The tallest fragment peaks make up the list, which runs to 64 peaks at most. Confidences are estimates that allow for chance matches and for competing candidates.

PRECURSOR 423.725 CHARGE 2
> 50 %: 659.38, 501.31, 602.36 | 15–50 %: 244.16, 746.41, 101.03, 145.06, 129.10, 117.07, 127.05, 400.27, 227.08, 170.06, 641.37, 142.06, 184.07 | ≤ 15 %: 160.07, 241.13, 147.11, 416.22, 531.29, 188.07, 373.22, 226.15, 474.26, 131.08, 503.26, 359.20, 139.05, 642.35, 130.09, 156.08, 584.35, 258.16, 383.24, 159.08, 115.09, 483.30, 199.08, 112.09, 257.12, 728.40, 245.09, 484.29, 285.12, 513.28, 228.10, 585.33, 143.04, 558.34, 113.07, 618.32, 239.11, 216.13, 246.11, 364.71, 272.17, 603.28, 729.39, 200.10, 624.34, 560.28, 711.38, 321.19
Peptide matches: {"(carb)-GSGTTRPK": 0.99}
Formula: C33H59N13O13 | Calculated monoisotopic mass: 845.4355 Da | From protein: Methyl-CpG-binding protein 2 (MECP2, P51608) | Position in protein: 193-200 | Protein's organism: Homo sapiens
Ion assignments: {"147.11": "y1", "244.16": "y2", "400.27": "y3", "501.31": "y4", "602.36": "y5", "659.38": "y6", "746.41": "y7", "101.03": "b1", "188.07": "b2", "245.09": "b3", "603.28": "b6", "129.10": "y1-H2O", "130.09": "y1-NH3", "226.15": "y2-H2O", "383.24": "y3-NH3", "483.30": "y4-H2O", "484.29": "y4-NH3", "584.35": "y5-H2O", "585.33": "y5-NH3", "641.37": "y6-H2O", "642.35": "y6-NH3", "321.19": "y6-H2O++", "728.40": "y7-H2O", "729.39": "y7-NH3", "364.71": "y7-H2O++", "170.06": "b2-H2O", "227.08": "b3-H2O", "160.07": "a2", "117.07": "SG-CO internal", "127.05": "SG-H2O internal", "131.08": "GT-CO internal", "145.06": "SG internal", "159.08": "GT internal", "228.10": "SGT-H2O internal", "246.11": "SGT internal", "258.16": "TR internal", "359.20": "TTR internal", "416.22": "GTTR internal", "112.09": "immonium R-NH3"}

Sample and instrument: Sample source (organism): Homo sapiens. Experimental condition: clinical group: histologically normal; time: adult; material: CD4+ T cells; extract: basic reversed-phase peptide fractionation; method: basic reversed-phase fractionation, LTQ Orbitrap Velos; fraction: 17. Enzyme used for proteolysis: trypsin. How were the ions fragmented? By HCD.